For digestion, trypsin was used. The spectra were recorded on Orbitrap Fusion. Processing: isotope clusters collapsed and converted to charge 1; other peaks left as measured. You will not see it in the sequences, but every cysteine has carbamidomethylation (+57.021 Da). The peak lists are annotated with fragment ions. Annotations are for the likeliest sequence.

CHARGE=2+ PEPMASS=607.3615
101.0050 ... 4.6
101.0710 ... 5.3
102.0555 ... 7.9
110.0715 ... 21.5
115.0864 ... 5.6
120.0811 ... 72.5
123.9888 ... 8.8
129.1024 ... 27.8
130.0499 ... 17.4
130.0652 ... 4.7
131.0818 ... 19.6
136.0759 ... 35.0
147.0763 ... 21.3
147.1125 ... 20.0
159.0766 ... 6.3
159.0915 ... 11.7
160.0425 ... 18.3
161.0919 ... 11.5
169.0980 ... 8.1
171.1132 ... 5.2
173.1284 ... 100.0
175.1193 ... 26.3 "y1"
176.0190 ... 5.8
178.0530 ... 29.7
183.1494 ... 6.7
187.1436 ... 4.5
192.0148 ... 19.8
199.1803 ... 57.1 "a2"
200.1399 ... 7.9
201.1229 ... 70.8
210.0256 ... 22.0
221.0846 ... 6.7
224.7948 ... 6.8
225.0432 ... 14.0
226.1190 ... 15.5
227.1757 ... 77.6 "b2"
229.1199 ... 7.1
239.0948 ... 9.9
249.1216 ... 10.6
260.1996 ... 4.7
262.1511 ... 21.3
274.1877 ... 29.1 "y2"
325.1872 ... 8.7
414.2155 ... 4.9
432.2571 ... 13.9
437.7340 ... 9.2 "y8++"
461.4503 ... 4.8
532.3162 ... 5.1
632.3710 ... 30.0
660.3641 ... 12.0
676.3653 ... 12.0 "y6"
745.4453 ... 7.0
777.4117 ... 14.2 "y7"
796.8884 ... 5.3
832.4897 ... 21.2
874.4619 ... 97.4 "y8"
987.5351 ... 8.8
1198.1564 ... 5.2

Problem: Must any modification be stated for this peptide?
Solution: No modifications to list.

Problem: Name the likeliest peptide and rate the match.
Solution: LIIPTSLSDVR - 0.99

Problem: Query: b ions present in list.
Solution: b2.

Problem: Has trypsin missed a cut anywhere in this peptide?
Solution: None present.

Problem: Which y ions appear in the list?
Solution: y1, y2, y6, y7 and y8.

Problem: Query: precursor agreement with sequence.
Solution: The calculated m/z comes out at 607.3612, for an error of +0.5 ppm.